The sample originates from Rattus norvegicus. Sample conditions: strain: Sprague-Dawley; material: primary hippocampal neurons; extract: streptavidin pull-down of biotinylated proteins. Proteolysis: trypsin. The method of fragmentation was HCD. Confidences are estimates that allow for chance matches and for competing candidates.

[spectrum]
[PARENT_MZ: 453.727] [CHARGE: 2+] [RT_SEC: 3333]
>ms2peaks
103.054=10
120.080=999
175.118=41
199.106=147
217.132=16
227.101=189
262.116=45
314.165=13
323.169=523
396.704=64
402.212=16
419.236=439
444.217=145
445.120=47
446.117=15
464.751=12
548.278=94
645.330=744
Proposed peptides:
1. NFPEFPR | very high, 99%
PTMs: none; Monoisotopic mass: 905.4396 Da; Share of listed intensity explained: 93%; Bond coverage: 5 of 6; Observed mass: 905.439 Da
Fragment annotation: y1 +R = 175.118, y3 +FP = 419.236, y4 +E = 548.278, y5 +P = 645.330, y5(2+) = 323.169, y6(2+) +F = 396.704, b2 +NF = 262.116, y3-NH3 = 402.212, y5-H2O(2+) = 314.165, int PE-CO = 199.106, int PE = 227.101, imm(F) = 120.080